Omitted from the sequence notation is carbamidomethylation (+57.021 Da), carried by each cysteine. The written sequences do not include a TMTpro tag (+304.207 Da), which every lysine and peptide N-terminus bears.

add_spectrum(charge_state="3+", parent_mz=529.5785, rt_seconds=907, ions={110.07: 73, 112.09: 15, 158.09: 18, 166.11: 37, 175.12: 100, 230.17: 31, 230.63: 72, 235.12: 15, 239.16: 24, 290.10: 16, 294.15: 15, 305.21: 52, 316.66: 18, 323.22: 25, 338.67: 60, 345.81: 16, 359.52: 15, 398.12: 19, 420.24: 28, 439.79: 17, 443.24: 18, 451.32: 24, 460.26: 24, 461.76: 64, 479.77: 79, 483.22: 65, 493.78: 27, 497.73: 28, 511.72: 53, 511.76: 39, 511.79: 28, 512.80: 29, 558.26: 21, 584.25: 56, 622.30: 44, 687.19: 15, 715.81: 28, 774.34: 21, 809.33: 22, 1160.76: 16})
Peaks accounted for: R-17 immonium 112.09; y1-17 158.09; y2^2+ 166.11; y1 175.12; y3^2+ 230.63; int(SDS) 290.10; whole tag 305.21; y5^2+ 338.67; b1 420.24; y3-17 443.24; y3 460.26; y8^2+ 483.22; y4-17 558.26; y10^2+ 584.25; b3 622.30; y6-17 774.34
Best hit: DSDSSDTDERR
Match probability: 99%
Formula: C54[13C]7H100N18[15N]2O29
Intensity explained: 47%
Backbone bonds with an ion: 6 of 10
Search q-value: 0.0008

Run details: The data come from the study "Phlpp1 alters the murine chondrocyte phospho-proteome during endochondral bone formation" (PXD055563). Organism: Mus musculus. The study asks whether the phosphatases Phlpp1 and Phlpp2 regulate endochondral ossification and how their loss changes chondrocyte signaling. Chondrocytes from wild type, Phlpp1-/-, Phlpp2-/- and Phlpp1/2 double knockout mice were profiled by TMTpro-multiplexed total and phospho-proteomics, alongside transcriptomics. Recorded for this sample: material: chondrocytes; extract: total protein (unenriched); fraction: 09. The proteins were cleaved with trypsin. The instrument in this experiment was Orbitrap Fusion Lumos.